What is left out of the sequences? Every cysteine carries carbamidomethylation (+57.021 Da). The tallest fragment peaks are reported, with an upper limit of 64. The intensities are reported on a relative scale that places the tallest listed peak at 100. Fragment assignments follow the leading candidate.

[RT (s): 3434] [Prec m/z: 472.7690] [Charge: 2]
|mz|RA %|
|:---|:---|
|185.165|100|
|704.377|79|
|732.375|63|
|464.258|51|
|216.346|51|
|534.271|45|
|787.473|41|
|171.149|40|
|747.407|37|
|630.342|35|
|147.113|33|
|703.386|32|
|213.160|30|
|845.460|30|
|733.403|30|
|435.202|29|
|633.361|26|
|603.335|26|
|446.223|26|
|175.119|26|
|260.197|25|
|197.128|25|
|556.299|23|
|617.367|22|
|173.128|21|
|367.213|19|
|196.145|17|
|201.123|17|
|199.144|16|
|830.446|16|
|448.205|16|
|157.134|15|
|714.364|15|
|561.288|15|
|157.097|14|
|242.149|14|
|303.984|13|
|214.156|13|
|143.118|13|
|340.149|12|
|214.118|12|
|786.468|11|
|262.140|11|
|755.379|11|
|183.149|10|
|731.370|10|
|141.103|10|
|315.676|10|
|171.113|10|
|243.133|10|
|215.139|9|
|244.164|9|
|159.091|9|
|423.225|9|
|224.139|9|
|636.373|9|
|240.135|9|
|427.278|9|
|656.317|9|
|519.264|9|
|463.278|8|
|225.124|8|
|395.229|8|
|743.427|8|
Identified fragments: 185.17 a2, 732.38 y6, 464.26 precursor-NH3++, 147.11 y1, 213.16 b2, 845.46 y7, 603.34 y5, 260.20 y2, 714.36 y6-H2O
Proposed sequence: VLEIDDIK, 80% or VLELDDLK, 15%
The sequence fits with Ile and with Leu.

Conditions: The sample was taken from Bos taurus. Conditions of this sample: material: testes parenchyma. Digestion enzyme: trypsin. The mass spectrometer used was Q Exactive, with HCD as the fragmentation method.